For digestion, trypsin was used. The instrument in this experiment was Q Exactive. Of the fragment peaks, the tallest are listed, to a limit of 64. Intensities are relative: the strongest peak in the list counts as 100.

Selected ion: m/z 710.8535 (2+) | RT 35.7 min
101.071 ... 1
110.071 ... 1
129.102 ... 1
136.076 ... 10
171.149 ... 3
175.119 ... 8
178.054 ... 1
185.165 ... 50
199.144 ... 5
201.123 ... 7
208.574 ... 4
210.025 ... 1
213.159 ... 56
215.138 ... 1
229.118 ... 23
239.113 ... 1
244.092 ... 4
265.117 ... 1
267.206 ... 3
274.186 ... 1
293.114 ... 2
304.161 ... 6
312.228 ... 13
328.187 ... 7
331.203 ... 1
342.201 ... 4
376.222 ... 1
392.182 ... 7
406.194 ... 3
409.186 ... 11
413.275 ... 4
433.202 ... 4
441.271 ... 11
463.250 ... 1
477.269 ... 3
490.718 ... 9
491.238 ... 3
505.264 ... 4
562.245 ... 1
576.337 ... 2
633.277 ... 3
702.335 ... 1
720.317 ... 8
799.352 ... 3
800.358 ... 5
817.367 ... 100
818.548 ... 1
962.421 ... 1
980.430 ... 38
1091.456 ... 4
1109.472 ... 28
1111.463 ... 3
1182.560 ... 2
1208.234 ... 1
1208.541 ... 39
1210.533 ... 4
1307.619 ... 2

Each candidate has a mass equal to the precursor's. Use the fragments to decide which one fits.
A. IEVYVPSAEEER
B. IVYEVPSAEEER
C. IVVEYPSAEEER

C, namely IVVEYPSAEEER. Ion types: b and y; matched: 11 for A, 13 for B and 16 for C.

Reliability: firm, 99%
Fragment ions: 136.076 (immonium Y), 171.149 (int(VV-CO)), 175.119 (y1), 185.165 (a2), 199.144 (int(VV)), 201.123 (int(VE-CO)), 213.159 (b2), 229.118 (int(VE)), 265.117 (int(EY-CO)), 293.114 (int(EY)), 304.161 (y2), 312.228 (b3), 328.187 (int(VVE)), 392.182 (int(VEY)), 409.186 (y7²⁺), 413.275 (a4), 433.202 (y3), 441.271 (b4), 490.718 (y8²⁺), 562.245 (y4), 633.277 (y5), 702.335 (precursor-NH3²⁺), 720.317 (y6), 799.352 (y7-H2O), 817.367 (y7), 962.421 (y8-H2O), 980.430 (y8), 1091.456 (y9-H2O), 1109.472 (y9), 1208.541 (y10), 1307.619 (y11)